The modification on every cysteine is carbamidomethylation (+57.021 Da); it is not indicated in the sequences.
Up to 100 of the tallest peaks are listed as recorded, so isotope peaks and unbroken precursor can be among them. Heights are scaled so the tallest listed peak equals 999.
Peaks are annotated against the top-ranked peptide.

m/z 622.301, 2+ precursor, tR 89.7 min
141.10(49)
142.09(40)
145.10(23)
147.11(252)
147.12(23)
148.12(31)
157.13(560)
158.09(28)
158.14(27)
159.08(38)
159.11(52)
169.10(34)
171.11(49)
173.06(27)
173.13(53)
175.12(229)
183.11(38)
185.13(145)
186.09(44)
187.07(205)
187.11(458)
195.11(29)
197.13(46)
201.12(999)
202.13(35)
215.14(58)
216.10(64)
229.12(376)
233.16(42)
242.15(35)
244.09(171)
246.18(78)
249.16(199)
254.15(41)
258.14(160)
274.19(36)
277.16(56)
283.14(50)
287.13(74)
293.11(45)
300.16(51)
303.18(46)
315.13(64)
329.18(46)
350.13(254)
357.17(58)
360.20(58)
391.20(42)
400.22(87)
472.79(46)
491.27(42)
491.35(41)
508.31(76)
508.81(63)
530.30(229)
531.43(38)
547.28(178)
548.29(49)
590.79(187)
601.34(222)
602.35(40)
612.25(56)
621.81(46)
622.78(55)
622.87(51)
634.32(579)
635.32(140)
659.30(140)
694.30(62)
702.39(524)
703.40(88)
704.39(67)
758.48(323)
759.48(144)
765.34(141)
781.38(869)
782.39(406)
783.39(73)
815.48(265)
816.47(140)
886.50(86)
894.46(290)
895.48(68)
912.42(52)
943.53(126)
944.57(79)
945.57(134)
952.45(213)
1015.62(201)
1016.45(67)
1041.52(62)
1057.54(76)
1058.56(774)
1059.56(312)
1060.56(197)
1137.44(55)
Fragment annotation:
| m/z | ion |
|---|---|
| 175.12 | y1 +R |
| 547.28 | y5 |
| 634.32 | y6 +S |
| 781.38 | y7 +F |
| 391.20 | y7^2+ |
| 894.46 | y8 +L |
| 1057.54 | y9 +Y |
| 187.07 | b2 +GE |
| 350.13 | b3 +Y |
| 158.09 | y1-NH3 |
| 287.13 | y2-NH3 |
| 159.08 | a2 |
| 548.29 | y5 M+1 |
| 635.32 | y6 M+1 |
| 782.39 | y7 M+1 |
| 783.39 | y7 M+2 |
Best candidate: GEYLFSGSVER
Certainty: firm, 99%
Formula: C55H82N14O19
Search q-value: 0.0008
Protein: Uncharacterized protein (B9G79_10575, A0A1Z3N978)
Protein positions: 617-627
Observed mass: 1242.587 Da
Residues whose order the peaks leave open: G1-E2, G7-E10

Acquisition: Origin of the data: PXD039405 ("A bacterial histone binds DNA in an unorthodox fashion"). Recorded for this sample: organism: Bdellovibrio bacteriovorus; material: cells; extract: whole cell extract; method: Q Exactive, HCD, 120 min gradient. The protein sample was treated with trypsin for digestion. Fragmentation technique: HCD.